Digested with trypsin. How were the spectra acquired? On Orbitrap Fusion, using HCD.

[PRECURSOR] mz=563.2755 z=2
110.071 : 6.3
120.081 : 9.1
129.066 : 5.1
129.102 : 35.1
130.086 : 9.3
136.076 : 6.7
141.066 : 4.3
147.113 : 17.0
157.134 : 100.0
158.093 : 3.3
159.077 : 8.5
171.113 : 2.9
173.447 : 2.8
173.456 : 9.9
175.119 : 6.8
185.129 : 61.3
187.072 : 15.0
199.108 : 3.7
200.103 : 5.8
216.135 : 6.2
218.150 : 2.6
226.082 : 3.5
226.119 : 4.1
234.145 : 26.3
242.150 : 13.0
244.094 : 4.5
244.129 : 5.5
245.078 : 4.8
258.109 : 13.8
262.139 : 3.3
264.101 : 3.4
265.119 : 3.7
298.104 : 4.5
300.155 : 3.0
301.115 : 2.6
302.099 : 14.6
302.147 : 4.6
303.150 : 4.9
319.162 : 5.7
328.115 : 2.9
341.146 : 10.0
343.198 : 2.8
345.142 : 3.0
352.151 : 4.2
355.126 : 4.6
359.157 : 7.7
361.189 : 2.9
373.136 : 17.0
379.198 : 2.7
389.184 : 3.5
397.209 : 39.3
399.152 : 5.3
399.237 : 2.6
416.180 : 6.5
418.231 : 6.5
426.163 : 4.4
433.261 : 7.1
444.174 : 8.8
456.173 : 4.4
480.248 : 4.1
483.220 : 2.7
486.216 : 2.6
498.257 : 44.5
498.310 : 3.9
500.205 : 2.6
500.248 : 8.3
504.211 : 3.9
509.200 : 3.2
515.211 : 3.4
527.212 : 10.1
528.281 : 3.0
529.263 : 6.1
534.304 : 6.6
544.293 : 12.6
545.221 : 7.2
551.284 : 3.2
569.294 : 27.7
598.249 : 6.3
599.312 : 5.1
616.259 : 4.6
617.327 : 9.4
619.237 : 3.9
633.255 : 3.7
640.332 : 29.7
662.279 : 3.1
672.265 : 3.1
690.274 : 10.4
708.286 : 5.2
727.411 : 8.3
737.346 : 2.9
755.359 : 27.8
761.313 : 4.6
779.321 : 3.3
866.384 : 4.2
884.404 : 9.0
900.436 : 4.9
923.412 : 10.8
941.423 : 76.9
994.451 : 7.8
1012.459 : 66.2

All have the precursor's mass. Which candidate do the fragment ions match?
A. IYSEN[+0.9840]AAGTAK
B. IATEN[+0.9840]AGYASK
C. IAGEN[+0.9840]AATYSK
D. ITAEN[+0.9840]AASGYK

(C)

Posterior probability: 99%
Fragment ions: int AG = 129.07, y1-H2O+ = 129.10, y1-NH3+ = 130.09, imm Y = 136.08, y1+ = 147.11, a2+ = 157.13, int GE-CO = 159.08, b2+ = 185.13, int GE = 187.07, y2-H2O+ = 216.14, int AAT-H2O = 226.12, y2+ = 234.15, b3+ = 242.15, int AAT = 244.13, int EN[+0.9840] = 245.08, int AGE = 258.11, int TY = 265.12, int GEN[+0.9840] = 302.10, int TYS = 352.15, int N[+0.9840]AAT = 359.16, int AGEN[+0.9840] = 373.14, y3-H2O+ = 379.20, y3+ = 397.21, y4-H2O+ = 480.25, b5+ = 486.22, y4+ = 498.26, y5-H2O+ = 551.28, y5+ = 569.29, y6+ = 640.33, y7-H2O+ = 737.35, y7+ = 755.36, y8-H2O+ = 866.38, y8+ = 884.40, y9-H2O+ = 923.41, y9+ = 941.42, y10-H2O+ = 994.45, y10+ = 1012.46